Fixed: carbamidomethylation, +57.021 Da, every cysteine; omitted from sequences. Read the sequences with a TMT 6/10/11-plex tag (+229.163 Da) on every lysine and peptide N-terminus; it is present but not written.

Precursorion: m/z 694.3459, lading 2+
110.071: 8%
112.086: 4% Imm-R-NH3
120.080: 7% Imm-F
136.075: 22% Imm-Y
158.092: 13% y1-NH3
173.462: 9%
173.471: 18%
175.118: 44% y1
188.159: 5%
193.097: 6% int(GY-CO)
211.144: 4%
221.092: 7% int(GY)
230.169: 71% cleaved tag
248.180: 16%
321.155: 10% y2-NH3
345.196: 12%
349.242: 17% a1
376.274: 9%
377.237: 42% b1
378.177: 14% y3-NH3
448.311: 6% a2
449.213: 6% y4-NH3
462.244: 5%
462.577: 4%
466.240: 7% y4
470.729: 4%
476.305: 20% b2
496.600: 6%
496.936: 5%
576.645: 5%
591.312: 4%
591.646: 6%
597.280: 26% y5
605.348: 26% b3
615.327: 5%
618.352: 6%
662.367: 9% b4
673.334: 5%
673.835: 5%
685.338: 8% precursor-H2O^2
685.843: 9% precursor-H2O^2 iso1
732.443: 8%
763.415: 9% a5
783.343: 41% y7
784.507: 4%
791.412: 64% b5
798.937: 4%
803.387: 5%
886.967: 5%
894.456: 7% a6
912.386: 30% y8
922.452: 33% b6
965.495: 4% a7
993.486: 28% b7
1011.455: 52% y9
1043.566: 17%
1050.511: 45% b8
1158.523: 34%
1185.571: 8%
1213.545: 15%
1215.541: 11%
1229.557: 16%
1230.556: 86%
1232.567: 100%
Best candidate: FVEGEMAGYR
Assignment confidence: very high, 99%
Molecular formula: C59[13C]4H95N14[15N]O18S
Calculated monoisotopic mass: 1386.6805 Da
Precursor mass error: -2.3 ppm
Intensity explained: 60%
Bonds covered: 9 of 9
From protein: Isoleucine--tRNA ligase, cytoplasmic (CTHT_0007350, G0RYN8)
Residues: 704-713
Taxon: Chaetomium thermophilum
Precursor neutral mass: 1386.677 Da
Order taken from the database: none

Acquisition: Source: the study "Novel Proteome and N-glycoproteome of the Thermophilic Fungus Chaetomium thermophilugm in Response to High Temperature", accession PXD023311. Origin (species): Thermochaetoides thermophila. Experimental condition: strain: CGMCC 3.17990; material: mycelium; medium: CCM medium; time: 3 days growth; temperature: 30, 50 and 55 °C mixed in one TMT set; fraction: 13. The digest was prepared with trypsin. Mass spectrometer: Q Exactive Plus. Fragmentation method: HCD.